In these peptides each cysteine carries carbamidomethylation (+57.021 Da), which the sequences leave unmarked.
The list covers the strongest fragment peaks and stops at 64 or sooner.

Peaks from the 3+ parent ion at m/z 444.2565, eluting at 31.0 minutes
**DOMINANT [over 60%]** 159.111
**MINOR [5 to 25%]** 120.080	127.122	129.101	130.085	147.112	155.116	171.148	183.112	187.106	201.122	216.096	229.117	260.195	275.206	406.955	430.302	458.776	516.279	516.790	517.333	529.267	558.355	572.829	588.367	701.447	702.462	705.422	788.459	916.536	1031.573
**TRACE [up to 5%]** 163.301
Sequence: SVLDSQLAEIKK, secure, 99%
PTMs: none
Formula: C58H103N15O20
Monoisotopic mass: 1329.7504 Da
Precursor error: -2.0 ppm
Matched intensity: 67%
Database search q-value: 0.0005
Stretches of unproven order: S1-V2, S5-Q6, E9-I10
Assigned peaks: y1-18 129.101 | y1-17 130.085 | y1 147.112 | a2 159.111 | b2 187.106 | int LD-28 201.122 | int SQ 216.096 | int LD 229.117 | y2 275.206 | y8^2 458.776 | y9^2 516.279 | y4 517.333 | y10^2 572.829 | y5 588.367 | y6 701.447 | y8 916.536 | y9 1031.573

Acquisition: The proteins were cleaved with trypsin. The mass spectrometer used was Orbitrap Exploris 480, with HCD as the fragmentation method.